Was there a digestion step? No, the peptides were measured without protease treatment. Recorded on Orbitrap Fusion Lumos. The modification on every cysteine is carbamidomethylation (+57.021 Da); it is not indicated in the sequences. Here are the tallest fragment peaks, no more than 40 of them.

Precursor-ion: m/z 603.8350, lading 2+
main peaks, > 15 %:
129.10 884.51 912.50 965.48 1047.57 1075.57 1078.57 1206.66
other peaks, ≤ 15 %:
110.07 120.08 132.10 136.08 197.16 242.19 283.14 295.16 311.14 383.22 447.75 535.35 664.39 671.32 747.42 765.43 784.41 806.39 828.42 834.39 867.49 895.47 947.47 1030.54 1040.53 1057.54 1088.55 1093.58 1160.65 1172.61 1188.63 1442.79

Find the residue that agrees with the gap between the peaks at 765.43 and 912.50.
The match is phenylalanine (F): gap 147.07, residue mass 147.07.

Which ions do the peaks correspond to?
132.10 y1 +L
295.16 y2 +Y
828.42 y6
965.48 y7 +H
1078.57 y8 +L
242.19 b2 +KL
535.35 b4 +HR
664.39 b5 +E
765.43 b6 +T
383.22 b6 2+
912.50 b7 +F
1075.57 b8 +Y
947.47 y7-H2O
747.42 b6-H2O
895.47 b7-NH3
447.75 b7-H2O 2+
884.51 a7
1047.57 a8
1206.66 precursor
283.14 int(FY-CO)
311.14 int(FY)
110.07 immonium H
120.08 immonium F
136.08 immonium Y

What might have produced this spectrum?
KLHRETFYL
Confidence: confident, 99%
Competing matches: none

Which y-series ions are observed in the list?
y1, y2, y6, y7 and y8.

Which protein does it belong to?
G1/S-specific cyclin-E1 (CCNE1, P24864, Homo sapiens), residues 160 to 168.

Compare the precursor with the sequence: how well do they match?
-0.2 ppm, based on a calculated m/z of 603.8351.